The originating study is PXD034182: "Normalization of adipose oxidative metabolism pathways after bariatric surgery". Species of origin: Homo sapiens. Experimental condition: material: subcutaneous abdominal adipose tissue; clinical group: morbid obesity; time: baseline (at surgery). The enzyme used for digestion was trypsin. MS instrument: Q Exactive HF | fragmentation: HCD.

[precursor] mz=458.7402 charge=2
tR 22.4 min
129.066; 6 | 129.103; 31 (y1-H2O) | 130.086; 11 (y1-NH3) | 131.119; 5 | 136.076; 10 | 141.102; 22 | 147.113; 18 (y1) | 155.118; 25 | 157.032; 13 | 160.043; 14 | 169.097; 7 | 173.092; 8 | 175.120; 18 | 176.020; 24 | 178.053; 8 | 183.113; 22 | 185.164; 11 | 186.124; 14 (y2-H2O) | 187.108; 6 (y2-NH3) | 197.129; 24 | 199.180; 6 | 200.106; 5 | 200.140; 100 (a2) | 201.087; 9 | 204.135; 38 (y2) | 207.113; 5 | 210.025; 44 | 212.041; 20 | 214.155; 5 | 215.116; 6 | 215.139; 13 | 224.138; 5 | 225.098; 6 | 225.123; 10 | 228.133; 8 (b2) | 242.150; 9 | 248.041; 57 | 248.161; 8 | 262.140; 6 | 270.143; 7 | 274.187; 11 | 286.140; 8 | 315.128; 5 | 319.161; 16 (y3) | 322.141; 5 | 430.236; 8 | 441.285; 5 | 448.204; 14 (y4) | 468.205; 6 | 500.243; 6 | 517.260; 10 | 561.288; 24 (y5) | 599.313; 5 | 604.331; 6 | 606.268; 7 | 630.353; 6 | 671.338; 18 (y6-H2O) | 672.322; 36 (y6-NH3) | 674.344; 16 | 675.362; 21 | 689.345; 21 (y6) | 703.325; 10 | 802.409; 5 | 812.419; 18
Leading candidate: NIQLEDGK
Conf.: 99%
Mods: none; Molecular formula: C38H65N11O15; Precursor error: -0.3 ppm; Bond coverage: 6 of 7; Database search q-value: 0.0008; Measured neutral mass: 915.466 Da; Residues whose order the peaks leave open: N1-I2